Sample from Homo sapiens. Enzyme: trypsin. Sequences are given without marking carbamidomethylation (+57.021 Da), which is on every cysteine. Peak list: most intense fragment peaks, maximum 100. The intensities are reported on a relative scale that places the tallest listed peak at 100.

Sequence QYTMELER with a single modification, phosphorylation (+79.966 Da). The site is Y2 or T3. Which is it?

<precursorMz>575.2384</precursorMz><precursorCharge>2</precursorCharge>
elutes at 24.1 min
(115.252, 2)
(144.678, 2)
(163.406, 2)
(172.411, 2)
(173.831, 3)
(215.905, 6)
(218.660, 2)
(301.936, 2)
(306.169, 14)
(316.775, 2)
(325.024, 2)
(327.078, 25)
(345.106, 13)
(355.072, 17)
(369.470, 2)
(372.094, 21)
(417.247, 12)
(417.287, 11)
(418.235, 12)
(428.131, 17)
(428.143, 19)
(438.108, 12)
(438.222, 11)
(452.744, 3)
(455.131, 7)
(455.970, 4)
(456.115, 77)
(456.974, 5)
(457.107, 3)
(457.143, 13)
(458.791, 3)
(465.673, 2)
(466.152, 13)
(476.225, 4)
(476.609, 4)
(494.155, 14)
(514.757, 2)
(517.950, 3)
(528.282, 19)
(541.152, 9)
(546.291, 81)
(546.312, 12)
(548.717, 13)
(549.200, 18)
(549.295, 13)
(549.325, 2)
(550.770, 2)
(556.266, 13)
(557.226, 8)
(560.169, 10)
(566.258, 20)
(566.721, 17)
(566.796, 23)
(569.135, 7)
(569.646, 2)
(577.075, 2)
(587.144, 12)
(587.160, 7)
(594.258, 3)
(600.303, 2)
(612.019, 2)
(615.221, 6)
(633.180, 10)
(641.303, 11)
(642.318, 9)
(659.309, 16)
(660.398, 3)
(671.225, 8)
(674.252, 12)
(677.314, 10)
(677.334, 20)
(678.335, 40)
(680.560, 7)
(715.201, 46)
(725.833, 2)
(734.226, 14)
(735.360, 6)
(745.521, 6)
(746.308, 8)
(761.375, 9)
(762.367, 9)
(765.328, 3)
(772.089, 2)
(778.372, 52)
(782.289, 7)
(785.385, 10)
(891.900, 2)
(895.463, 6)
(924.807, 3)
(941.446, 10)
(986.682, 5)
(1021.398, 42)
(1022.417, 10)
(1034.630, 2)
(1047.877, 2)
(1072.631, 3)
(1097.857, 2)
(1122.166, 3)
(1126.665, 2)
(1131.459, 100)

Modification site Y2, peptide QY(+79.97)TMELER. Y2, not T3, is consistent with b2 at 372.094 and y6 at 778.372.

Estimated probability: 0.99
Labelled peaks: 417.247 (y3), 546.291 (y4), 677.334 (y5), 778.372 (y6), 1021.398 (y7), 372.094 (b2), 528.282 (y4-H2O), 659.309 (y5-H2O), 355.072 (b2-NH3), 455.131 (b3-H2O), 456.115 (b3-NH3), 587.160 (b4-NH3), 566.721 (precursor-NH3^2)